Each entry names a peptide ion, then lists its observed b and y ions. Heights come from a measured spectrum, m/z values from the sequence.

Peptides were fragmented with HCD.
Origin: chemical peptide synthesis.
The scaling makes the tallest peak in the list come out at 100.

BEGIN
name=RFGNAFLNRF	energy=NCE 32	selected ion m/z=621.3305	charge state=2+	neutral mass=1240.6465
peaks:
166.086  85 [y1];
361.198  14 [b3];
475.241  22 [b4];
538.791  68 [b9(2+)];
546.278  60 [b5];
693.347  100 [b6];
696.383  18 [y5];
767.420  19 [y6];
806.431  88 [b7];
920.474  76 [b8];
938.484  80 [y8];
1085.553  82 [y9]
END

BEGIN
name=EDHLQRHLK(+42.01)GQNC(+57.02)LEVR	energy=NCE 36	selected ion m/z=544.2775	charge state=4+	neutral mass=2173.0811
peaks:
175.119  31 [y1];
274.187  67 [y2];
382.136  12 [b3];
403.230  100 [y3];
458.723  11 [b7(2+)];
462.241  3 [b11(3+)];
495.220  3 [b4];
500.255  3 [b12(3+)];
515.265  3 [b8(2+)];
516.314  58 [y4];
600.318  28 [b9(2+)];
628.828  23 [b10(2+)];
676.345  16 [y5];
692.858  24 [b11(2+)];
749.879  22 [b12(2+)];
779.379  3 [b6];
790.388  3 [y6];
916.438  7 [b7];
1029.522  9 [b8]
END

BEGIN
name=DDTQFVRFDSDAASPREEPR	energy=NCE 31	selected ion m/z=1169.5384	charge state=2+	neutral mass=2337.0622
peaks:
175.119  6 [y1];
272.172  67 [y2];
401.214  16 [y3];
530.257  6 [y4];
607.236  2 [b5];
607.792  5 [y11(2+)];
783.411  8 [y6];
816.890  2 [y14(2+)];
862.405  5 [b7];
870.443  3 [y7];
904.914  2 [b16(2+)];
939.958  3 [y16(2+)];
941.480  3 [y8];
969.435  3 [b17(2+)];
1003.988  5 [y17(2+)];
1009.474  6 [b8];
1012.517  73 [y9];
1033.956  34 [b18(2+)];
1054.511  100 [y18(2+)];
1082.483  23 [b19(2+)];
1112.025  98 [y19(2+)];
1124.501  64 [b9];
1127.544  5 [y10];
1211.533  6 [b10];
1214.576  44 [y11];
1326.560  52 [b11];
1555.666  3 [b14];
1808.820  3 [b16]
END